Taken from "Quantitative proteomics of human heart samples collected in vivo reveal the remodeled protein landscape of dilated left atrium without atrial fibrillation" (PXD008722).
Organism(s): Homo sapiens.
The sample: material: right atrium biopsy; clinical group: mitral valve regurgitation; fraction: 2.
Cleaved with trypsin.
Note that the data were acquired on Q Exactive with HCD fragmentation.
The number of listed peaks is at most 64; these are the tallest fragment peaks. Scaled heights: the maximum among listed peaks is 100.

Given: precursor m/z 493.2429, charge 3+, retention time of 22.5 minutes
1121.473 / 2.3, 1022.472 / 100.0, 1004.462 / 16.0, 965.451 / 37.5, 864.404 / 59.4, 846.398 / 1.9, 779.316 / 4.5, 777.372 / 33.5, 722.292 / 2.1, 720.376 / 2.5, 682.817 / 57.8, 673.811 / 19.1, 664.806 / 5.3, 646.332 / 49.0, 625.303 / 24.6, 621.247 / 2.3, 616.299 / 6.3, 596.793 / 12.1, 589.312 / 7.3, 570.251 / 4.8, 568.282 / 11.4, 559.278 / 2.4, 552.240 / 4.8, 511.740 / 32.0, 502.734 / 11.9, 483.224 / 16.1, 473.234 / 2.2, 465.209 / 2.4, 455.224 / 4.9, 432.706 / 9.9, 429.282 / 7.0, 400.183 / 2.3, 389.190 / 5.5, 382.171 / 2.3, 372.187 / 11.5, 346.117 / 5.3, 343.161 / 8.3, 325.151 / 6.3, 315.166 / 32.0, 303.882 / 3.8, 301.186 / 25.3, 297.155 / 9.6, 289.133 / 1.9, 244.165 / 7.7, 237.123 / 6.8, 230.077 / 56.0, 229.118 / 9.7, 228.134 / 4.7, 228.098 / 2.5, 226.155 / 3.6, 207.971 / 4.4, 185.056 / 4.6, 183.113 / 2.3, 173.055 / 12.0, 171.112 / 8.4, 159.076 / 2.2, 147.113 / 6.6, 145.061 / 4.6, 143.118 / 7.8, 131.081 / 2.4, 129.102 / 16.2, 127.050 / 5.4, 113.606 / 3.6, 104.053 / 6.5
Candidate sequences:
1) LN[Deamidated]GGLGTSMGC[Carbamidomethyl]KGPK	confident, 99%
Modified residues: deamidation on N2 and carbamidomethylation on C11
Theoretical neutral mass: 1476.7065 Da
Precursor mass error: +0.3 ppm
Cleavages seen: 14 of 14
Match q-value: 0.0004
Taxon: Homo sapiens
Neutral mass: 1476.707 Da
Stretches of unproven order: none
Peak assignments:
1121.473 / 2.3 (unassigned), 1022.472 / 100.0 (y10+), 1004.462 / 16.0 (y10-H2O+), 965.451 / 37.5 (y9+), 864.404 / 59.4 (y8+), 846.398 / 1.9 (y8-H2O+), 779.316 / 4.5 (unassigned), 777.372 / 33.5 (y7+), 722.292 / 2.1 (unassigned), 720.376 / 2.5 (unassigned), 682.817 / 57.8 (y14++), 673.811 / 19.1 (y14-H2O++), 664.806 / 5.3 (unassigned), 646.332 / 49.0 (y6+), 625.303 / 24.6 (y13++), 621.247 / 2.3 (unassigned), 616.299 / 6.3 (y13-H2O++), 596.793 / 12.1 (y12++), 589.312 / 7.3 (y5+), 570.251 / 4.8 (unassigned), 568.282 / 11.4 (y11++), 559.278 / 2.4 (y11-H2O++), 552.240 / 4.8 (unassigned), 511.740 / 32.0 (y10++), 502.734 / 11.9 (y10-H2O++), 483.224 / 16.1 (unassigned), 473.234 / 2.2 (unassigned), 465.209 / 2.4 (unassigned), 455.224 / 4.9 (unassigned), 432.706 / 9.9 (y8++), 429.282 / 7.0 (y4+), 400.183 / 2.3 (unassigned), 389.190 / 5.5 (y7++), 382.171 / 2.3 (unassigned), 372.187 / 11.5 (unassigned), 346.117 / 5.3 (unassigned), 343.161 / 8.3 (b4+), 325.151 / 6.3 (b4-H2O+), 315.166 / 32.0 (a4+), 303.882 / 3.8 (unassigned), 301.186 / 25.3 (y3+), 297.155 / 9.6 (unassigned), 289.133 / 1.9 (internal C[Carbamidomethyl]K), 244.165 / 7.7 (y2+), 237.123 / 6.8 (unassigned), 230.077 / 56.0 (internal N[Deamidated]GG), 229.118 / 9.7 (b2+), 228.134 / 4.7 (internal GGL), 228.098 / 2.5 (unassigned), 226.155 / 3.6 (y2-H2O+), 207.971 / 4.4 (unassigned), 185.056 / 4.6 (unassigned), 183.113 / 2.3 (unassigned), 173.055 / 12.0 (internal N[Deamidated]G), 171.112 / 8.4 (internal GL), 159.076 / 2.2 (internal GT), 147.113 / 6.6 (y1+), 145.061 / 4.6 (internal N[Deamidated]G-CO), 143.118 / 7.8 (internal GL-CO), 131.081 / 2.4 (internal GT-CO), 129.102 / 16.2 (y1-H2O+), 127.050 / 5.4 (unassigned), 113.606 / 3.6 (unassigned), 104.053 / 6.5 (imm(M))